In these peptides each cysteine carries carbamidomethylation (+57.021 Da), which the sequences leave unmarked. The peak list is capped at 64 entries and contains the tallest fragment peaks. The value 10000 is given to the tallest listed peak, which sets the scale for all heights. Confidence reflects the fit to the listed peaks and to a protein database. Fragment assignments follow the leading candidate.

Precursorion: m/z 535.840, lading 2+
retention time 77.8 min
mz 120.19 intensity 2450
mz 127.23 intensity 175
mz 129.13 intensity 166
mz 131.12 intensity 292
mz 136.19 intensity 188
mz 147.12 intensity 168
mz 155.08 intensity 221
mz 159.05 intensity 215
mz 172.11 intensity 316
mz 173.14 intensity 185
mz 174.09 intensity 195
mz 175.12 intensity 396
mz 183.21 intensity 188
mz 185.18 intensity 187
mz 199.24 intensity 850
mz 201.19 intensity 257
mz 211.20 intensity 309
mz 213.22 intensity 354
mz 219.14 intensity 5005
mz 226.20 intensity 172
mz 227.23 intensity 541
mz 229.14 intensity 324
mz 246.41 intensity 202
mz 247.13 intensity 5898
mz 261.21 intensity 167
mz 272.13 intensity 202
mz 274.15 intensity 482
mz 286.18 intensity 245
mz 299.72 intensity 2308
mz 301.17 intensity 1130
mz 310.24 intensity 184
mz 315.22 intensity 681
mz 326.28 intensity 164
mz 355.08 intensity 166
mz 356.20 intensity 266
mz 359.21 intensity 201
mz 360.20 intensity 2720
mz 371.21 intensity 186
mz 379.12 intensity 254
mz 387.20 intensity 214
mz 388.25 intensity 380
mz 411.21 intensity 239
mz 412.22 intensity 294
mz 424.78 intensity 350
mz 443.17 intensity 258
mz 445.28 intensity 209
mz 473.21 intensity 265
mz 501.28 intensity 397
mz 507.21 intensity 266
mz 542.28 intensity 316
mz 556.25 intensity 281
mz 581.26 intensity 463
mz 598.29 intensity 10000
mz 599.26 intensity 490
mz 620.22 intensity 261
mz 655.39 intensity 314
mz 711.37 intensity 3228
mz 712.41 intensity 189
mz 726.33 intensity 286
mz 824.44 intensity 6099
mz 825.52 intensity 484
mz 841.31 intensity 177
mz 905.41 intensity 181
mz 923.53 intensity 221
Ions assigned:
* 175.12 = y1
* 219.14 = a2
* 229.14 = b2-H2O
* 247.13 = b2
* 272.13 = y2-NH3
* 299.72 = y5++
* 356.20 = y6++
* 360.20 = b3
* 388.25 = y3
* 445.28 = a4
* 473.21 = b4
* 501.28 = y4
* 581.26 = y5-NH3
* 598.29 = y5
* 599.26 = y5 isotope
* 655.39 = a6
* 711.37 = y6
* 712.41 = y6 isotope
* 824.44 = y7
* 825.52 = y7 isotope
* 923.53 = y8
Peptide call: FVILPLVNR - high, 99%
Mods: none | Molecular formula: C52H87N13O11 | Cleavages seen: 7 of 8 | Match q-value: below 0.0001 | Measured neutral mass: 1069.665 Da | Residues whose order the peaks leave open: V7-N8

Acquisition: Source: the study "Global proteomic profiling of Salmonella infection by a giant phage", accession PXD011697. Sample species: Salmonella phage SPN3US. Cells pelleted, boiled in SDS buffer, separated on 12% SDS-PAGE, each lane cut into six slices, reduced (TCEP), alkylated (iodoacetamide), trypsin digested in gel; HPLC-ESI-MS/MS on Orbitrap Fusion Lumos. Recorded for this sample: material: cells; medium: M9CA medium with glucose. Digestion: trypsin. Mass spectrometer used: Orbitrap Fusion Lumos. Fragments were measured at unit resolution, so match them within 0.5 m/z.